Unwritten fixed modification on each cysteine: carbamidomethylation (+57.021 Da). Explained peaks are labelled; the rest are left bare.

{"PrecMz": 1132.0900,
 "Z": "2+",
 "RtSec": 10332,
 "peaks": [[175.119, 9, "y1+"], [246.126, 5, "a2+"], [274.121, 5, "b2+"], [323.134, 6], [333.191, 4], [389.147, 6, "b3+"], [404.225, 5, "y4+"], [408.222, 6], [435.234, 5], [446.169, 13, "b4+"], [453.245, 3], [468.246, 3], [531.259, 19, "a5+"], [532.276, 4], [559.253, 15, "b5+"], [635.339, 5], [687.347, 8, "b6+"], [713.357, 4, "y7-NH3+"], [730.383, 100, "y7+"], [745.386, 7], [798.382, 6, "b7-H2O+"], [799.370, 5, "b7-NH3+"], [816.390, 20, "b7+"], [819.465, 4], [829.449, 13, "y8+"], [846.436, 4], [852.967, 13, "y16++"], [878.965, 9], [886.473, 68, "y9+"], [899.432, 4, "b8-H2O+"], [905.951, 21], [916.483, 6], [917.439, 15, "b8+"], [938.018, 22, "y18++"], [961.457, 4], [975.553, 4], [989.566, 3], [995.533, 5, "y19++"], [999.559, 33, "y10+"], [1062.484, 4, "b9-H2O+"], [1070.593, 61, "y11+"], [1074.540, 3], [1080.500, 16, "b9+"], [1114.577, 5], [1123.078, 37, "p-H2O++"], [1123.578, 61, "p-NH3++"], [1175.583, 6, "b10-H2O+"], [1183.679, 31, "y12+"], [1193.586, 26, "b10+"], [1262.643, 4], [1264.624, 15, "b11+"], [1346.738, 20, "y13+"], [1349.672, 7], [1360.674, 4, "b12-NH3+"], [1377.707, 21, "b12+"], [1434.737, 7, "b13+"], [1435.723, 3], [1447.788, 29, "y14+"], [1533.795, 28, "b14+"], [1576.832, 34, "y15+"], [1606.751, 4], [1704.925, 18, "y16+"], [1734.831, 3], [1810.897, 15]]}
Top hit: CLN(deam)GLKETYIALGVPTQSAAR
Reliability: 0.99
Mods: deamidation on N3
Chemical formula: C98H163N27O32S
Calculated monoisotopic mass: 2262.1678 Da
Precursor error: -1.0 ppm
Intensity explained: 85%
Bond coverage: 15 of 20

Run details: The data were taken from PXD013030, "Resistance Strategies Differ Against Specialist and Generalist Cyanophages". The sample: organism: Synechococcus; treatment: cyanophage infection. The protease here was trypsin. MS instrument: Q Exactive | fragmentation: HCD.